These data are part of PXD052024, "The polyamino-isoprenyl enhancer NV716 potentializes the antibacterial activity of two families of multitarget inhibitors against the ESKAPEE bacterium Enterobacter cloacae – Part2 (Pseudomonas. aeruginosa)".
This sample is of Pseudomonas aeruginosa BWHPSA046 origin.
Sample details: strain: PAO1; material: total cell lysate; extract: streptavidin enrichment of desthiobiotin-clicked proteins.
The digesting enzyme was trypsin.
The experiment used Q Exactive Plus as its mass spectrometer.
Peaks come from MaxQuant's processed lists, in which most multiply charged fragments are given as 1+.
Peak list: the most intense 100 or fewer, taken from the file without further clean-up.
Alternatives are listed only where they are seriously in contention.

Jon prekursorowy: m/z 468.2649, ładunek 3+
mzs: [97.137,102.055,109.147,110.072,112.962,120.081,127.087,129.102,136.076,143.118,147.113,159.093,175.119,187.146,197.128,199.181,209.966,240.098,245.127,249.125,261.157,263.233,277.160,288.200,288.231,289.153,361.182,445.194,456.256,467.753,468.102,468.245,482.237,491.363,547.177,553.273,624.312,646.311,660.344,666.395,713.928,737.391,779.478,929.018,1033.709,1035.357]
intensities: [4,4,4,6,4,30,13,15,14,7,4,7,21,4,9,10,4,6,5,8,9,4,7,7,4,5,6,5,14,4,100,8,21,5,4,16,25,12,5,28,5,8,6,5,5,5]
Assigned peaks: 127.087 is b2-NH3++, 136.076 is immonium Y, 175.119 is y1, 245.127 is y2-NH3, 277.160 is b5++, 456.256 is b4, 482.237 is y4, 553.273 is y5, 624.312 is y6, 666.395 is b6, 737.391 is y7, 779.478 is b7
Proposed sequence: RLDAPLLAAGYSR (99%)
Mods: none
Molecular formula: C62H103N19O18
Backbone bonds with an ion: 7 of 12
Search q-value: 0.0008
Observed mass: 1401.773 Da
Order not fixed by the main ion series: R1-A4, G10-S12